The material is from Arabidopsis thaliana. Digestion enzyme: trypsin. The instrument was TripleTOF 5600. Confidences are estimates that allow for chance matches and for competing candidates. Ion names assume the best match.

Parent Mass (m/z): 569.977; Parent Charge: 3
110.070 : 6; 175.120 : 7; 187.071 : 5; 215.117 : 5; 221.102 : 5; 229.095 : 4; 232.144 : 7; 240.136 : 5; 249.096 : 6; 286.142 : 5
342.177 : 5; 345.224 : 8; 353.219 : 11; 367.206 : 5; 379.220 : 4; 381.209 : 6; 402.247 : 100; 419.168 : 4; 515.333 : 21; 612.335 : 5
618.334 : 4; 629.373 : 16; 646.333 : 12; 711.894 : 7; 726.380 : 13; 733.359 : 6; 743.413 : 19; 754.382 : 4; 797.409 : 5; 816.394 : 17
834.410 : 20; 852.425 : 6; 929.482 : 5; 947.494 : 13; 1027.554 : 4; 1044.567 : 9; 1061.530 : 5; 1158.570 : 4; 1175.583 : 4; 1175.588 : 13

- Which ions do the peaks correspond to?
  175.120 is y1; 232.144 is y2; 345.224 is y3; 402.247 is y4; 515.333 is y5; 629.373 is y6; 743.413 is y7; 1044.567 is y10; 711.894 is y13++; 187.071 is b2; 286.142 is b3; 852.425 is b8; 215.117 is y2-NH3; 612.335 is y6-NH3; 726.380 is y7-NH3; 1027.554 is y10-NH3; 381.209 is b4-H2O; 646.333 is b6-H2O; 733.359 is b7-H2O; 834.410 is b8-H2O; 947.494 is b9-H2O; 1061.530 is b10-H2O; 1175.583 is b11-H2O; 229.095 is internal NN; 342.177 is internal INN; 110.070 is immonium H

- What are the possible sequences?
    EGVIQHSTINNLGIGR - very strong

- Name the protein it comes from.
  2-Cys peroxiredoxin BAS1, chloroplastic (BAS1, Q96291), residues 203 to 218; it is shared, with other genes numbering 5.

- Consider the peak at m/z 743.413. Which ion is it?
  m/z: 743.413 | Ion: y7 | Description: the last 7 residues (NNLGIGR), charge 1+